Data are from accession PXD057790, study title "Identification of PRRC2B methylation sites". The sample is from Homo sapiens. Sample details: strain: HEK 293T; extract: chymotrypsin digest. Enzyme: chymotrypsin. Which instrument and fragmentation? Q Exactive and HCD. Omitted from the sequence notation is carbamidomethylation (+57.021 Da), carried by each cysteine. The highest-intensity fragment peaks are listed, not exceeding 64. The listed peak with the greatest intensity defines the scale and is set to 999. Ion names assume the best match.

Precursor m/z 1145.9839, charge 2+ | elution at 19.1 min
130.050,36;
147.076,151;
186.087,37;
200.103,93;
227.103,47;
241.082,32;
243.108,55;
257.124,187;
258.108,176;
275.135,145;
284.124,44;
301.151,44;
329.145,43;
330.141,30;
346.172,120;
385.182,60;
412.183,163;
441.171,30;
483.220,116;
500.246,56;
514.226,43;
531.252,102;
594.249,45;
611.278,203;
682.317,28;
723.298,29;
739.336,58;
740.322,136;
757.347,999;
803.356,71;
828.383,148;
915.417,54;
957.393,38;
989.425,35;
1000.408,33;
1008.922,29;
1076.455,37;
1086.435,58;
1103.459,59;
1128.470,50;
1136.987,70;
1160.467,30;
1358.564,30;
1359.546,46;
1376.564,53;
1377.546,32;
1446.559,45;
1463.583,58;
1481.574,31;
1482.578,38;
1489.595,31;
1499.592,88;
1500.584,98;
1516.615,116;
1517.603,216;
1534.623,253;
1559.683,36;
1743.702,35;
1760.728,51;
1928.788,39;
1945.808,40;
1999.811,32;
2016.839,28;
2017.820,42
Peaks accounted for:
- y1+ +Q, 147.076
- y2+ +Q, 275.135
- y3+ +A, 346.172
- y5+ +GQ, 531.252
- y7+ +PE, 757.347
- y8+ +A, 828.383
- y9+ +S, 915.417
- y15+, 1559.683
- b2+ +QN, 243.108
- b3+ +S, 330.141
- b10+, 1103.459
- b13+ +GSE, 1376.564
- b14+ +S, 1463.583
- b15+ +A, 1534.623
- b17+ +PE, 1760.728
- b19+ +GQ, 1945.808
- b20+ +A, 2016.839
- b20++, 1008.922
- y1-NH3+, 130.050
- y2-H2O+, 257.124
- y2-NH3+, 258.108
- y3-NH3+, 329.145
- y5-NH3+, 514.226
- y7-H2O+, 739.336
- y7-NH3+, 740.322
- b4-H2O+, 441.171
- b9-NH3+, 957.393
- b10-NH3+, 1086.435
- b14-NH3+, 1446.559
- b14-H2O++, 723.298
- b15-H2O+, 1516.615
- b15-NH3+, 1517.603
- b17-NH3+, 1743.702
- b19-NH3+, 1928.788
- b20-NH3+, 1999.811
- b20-NH3++, 1000.408
- prec-H2O++, 1136.987
- GQ internal, 186.087
- QA internal, 200.103
- PE internal, 227.103
- PEG internal, 284.124
- GQAQ internal, 385.182
- PEGQ internal, 412.183
- PEGQA internal, 483.220
- PEGQAQ internal, 611.278
Peptide candidates:
#1 QNSESGEKNEGSESAPEGQAQQ - 99%
Chemical formula: C88H139N29O43
Calculated monoisotopic mass: 2289.9582 Da
Precursor error: -2.1 ppm
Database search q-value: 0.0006
Source protein: Y-box-binding protein 1 (YBX1, P67809)
Position in protein: 163-184
Protein's organism: Homo sapiens
Measured neutral mass: 2289.953 Da
Peptide ends: one end was not made by the enzyme